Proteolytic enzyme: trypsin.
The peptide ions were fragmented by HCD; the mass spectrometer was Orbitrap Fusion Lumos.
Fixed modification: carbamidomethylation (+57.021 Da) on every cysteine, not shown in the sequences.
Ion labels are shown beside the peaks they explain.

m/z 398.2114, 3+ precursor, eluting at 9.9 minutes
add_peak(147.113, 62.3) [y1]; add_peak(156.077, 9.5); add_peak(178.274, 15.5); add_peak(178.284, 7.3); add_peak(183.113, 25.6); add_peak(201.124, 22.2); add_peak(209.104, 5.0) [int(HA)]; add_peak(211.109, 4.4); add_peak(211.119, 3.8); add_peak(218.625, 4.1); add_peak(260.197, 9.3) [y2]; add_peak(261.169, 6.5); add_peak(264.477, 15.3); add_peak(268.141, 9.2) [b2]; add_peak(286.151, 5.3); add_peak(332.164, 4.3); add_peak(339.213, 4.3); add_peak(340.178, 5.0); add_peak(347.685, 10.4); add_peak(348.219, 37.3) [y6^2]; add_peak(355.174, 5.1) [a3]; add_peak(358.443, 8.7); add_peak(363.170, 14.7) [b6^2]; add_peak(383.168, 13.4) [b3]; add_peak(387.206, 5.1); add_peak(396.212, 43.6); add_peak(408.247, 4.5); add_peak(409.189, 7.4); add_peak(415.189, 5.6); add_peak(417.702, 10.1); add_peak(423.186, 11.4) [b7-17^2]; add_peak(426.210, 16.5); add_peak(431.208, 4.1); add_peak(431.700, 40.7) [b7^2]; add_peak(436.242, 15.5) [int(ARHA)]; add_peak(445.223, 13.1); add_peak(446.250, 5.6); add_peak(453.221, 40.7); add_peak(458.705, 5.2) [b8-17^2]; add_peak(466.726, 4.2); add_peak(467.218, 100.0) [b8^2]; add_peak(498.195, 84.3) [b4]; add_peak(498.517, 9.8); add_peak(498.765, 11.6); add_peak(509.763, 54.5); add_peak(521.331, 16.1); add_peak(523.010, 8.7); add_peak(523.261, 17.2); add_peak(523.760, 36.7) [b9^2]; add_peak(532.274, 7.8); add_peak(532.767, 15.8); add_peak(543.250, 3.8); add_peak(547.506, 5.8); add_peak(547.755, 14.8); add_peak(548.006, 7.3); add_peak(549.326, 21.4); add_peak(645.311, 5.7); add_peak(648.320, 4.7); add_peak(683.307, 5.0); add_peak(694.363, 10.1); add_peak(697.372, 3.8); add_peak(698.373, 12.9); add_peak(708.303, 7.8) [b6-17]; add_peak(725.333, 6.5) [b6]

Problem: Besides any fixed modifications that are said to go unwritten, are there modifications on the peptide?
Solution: Yes. Reportable: cyclisation to pyroglutamate on the N-terminus.

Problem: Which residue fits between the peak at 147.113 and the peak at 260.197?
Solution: For a gap of 113.084, the match is leucine or isoleucine (L/I), with residue mass 113.084.

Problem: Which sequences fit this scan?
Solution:
- [Gln->pyro-Glu]-QRDDARHAIK, 0.99